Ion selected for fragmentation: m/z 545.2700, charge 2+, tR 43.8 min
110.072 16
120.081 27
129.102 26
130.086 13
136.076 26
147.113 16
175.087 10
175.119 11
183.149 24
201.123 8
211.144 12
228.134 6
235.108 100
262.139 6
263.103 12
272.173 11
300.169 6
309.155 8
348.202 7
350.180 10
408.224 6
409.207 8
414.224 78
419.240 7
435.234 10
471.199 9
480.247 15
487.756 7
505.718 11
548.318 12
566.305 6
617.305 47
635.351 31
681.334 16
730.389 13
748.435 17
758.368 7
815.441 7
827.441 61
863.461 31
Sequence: N(+0.98)FPIHAFDK (firm, 99%)
Modified residues: deamidation on N1
Monoisotopic mass: 1088.5291 Da
Bonds covered: 8 of 8
Source protein: Protein MAK16 homolog (MAK16, Q9BXY0)
Position in protein: 180-188
Measured neutral mass: 1088.525 Da
Residues whose order the peaks leave open: none
Fragment matches:
147.11	y1
262.14	y2
409.21	y3
480.25	y4
617.31	y5
309.16	y5²⁺
730.39	y6
827.44	y7
414.22	y7²⁺
487.76	y8²⁺
263.10	b2
681.33	b6
129.10	y1-H2O
130.09	y1-NH3
235.11	a2
183.15	int(PI-CO)
211.14	int(PI)
348.20	int(PIH)
419.24	int(PIHA)
471.20	int(HAFD)
566.31	int(PIHAF)
110.07	immonium H
120.08	immonium F

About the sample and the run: Sample: Homo sapiens. Note that fragmentation was by HCD.